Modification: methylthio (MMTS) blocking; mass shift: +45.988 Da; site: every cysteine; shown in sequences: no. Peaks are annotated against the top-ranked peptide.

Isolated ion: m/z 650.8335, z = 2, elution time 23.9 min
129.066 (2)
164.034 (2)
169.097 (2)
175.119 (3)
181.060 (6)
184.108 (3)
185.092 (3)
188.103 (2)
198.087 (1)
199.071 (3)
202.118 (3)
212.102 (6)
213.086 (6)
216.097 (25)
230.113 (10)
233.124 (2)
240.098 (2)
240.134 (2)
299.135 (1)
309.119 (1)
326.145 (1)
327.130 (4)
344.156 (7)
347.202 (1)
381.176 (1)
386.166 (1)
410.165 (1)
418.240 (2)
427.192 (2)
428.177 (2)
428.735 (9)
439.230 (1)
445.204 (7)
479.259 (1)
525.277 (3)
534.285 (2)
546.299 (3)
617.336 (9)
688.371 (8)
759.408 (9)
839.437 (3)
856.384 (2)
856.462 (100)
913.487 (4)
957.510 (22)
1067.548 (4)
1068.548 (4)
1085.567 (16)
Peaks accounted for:
175.119: y1 +R
347.202: y3 +TA
418.240: y4 +A
546.299: y5 +Q
617.336: y6 +A
688.371: y7 +A
759.408: y8 +A
856.462: y9 +P
428.735: y9++
957.510: y10 +T
479.259: y10++
1085.567: y11 +Q
216.097: b2 +SQ
344.156: b3 +Q
445.204: b4 +T
839.437: y9-NH3
1067.548: y11-H2O
1068.548: y11-NH3
534.285: y11-H2O++
198.087: b2-H2O
199.071: b2-NH3
326.145: b3-H2O
327.130: b3-NH3
427.192: b4-H2O
428.177: b4-NH3
188.103: a2
169.097: int PA
202.118: int QT-CO
212.102: int QT-H2O
230.113: int QT
240.134: int PAA
439.230: int PAAAQ
What it could be: {"SQQTPAAAQATAR": "near certain"}
Formula: C52H89N19O20
Mass error: -0.5 ppm
Share of listed intensity explained: 87%
Cleavages seen: 10 of 12
Residues the ladder does not order: S1-Q2, T11-A12

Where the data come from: Sample species: Marchantia polymorpha. Digest: trypsin. Run on Orbitrap Exploris 480, fragmented with HCD.